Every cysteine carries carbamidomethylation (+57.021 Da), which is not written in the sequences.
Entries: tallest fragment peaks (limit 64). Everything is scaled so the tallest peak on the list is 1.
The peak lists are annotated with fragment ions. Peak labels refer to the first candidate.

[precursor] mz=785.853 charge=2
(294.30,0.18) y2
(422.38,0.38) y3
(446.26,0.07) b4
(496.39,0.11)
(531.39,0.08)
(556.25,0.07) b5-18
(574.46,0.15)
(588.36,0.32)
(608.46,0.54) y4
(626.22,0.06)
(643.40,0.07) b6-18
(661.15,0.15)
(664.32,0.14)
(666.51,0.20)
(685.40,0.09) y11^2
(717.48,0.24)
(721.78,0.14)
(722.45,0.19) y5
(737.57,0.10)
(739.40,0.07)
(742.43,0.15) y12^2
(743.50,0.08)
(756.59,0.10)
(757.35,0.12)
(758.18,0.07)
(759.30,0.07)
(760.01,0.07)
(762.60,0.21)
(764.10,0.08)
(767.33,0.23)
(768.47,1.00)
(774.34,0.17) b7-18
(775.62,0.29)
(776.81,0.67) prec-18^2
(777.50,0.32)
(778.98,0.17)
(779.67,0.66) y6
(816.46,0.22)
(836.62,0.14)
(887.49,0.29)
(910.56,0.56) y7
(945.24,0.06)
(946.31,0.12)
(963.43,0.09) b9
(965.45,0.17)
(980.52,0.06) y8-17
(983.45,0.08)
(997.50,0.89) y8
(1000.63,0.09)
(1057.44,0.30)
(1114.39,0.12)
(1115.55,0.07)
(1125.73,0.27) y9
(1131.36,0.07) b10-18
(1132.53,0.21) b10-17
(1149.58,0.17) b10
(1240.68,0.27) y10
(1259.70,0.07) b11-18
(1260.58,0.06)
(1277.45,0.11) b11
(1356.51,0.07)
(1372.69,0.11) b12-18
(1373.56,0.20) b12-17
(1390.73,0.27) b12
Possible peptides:
* SNEDQSMGNWQIR(+6.02) (prob. 0.99)
Modified residues: a heavy SILAC label on R13 | Precursor neutral mass: 1569.691 Da | Residues whose order the peaks leave open: none

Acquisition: This one is from Mus musculus. Sample conditions: strain: TtT/GF; material: cultured cells; silac mix: vehicle (light) and SB431542 TGFβ receptor I inhibitor (heavy); fraction: fraction 7. Proteolysis was carried out with trypsin. Mass spectrometer used: LTQ Orbitrap. The fragment scans are low resolution (about ±0.5 m/z).